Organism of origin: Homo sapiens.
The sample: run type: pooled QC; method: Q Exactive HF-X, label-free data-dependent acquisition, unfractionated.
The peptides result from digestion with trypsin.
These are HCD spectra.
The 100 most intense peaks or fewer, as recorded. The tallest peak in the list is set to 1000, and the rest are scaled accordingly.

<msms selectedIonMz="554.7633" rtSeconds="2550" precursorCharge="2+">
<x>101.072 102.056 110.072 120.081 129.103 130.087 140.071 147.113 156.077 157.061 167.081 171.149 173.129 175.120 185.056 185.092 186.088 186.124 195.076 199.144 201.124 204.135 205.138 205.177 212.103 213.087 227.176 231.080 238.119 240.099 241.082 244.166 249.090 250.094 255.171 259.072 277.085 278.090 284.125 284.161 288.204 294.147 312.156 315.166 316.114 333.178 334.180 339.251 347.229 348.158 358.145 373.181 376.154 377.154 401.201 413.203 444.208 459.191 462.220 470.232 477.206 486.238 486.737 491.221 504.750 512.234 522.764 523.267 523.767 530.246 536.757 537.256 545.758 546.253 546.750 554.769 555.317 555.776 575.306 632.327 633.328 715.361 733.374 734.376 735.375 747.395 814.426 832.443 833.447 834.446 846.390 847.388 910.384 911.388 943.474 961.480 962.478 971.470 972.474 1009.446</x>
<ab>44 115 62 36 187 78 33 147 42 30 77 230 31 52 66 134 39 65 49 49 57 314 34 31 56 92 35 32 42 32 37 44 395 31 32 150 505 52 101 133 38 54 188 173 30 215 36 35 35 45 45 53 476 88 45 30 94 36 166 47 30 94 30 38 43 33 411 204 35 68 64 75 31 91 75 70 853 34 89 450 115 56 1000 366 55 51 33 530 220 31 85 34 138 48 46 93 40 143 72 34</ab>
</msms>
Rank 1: M[Oxidation]EVTGLEEGK - 0.99
Molecular formula: C45H77N11O19S
Calculated mass: 1107.5118 Da
Mass error: +0.2 ppm
Protein match: Titin (TTN, Q8WZ42)
Protein positions: 14573-14582
Protein's organism: Homo sapiens
Precursor neutral mass: 1107.512 Da
Fragment annotation: 733.374 y7+, 832.443 y8+, 277.085 b2+, 376.154 b3+, 632.327 y6+, 522.764 parent-CH4SO++, 249.090 a2+, 734.376 y7+ isotope, 204.135 y2+, 833.447 y8+ isotope, 333.178 y3+, 523.267 parent-CH4SO++ isotope, 312.156 b3-CH4SO+, 129.103 y1-H2O+, 315.166 y3-H2O+, 462.220 y4+, 259.072 b2-H2O+, 147.113 y1+, 102.056 imm. E, 633.328 y6+ isotope, 444.208 y4-H2O+, 961.480 y9+, 213.087 b2-CH4SO+, 546.253 parent-NH3++, 575.306 y5+, 377.154 b3+ isotope, 130.087 y1-NH3+, 546.750 parent-NH3++ isotope, 186.124 y2-H2O+, 201.124 int VT, 715.361 y7-H2O+, 735.375 y7+ 2nd isotope, 278.090 b2+ isotope, 943.474 y9-H2O+, 348.158 a3+, 401.201 int TGLE, 358.145 b3-H2O+, 962.478 y9+ isotope, 459.191 b4-H2O+, 334.180 y3+ isotope, 523.767 parent-CH4SO++ 2nd isotope, 205.138 y2+ isotope, 814.426 y8-H2O+, 173.129 int VT-CO, 834.446 y8+ 2nd isotope, 250.094 a2+ isotope, 545.758 parent-H2O++, 413.203 b4-CH4SO+, 477.206 b4+, 316.114 int EEG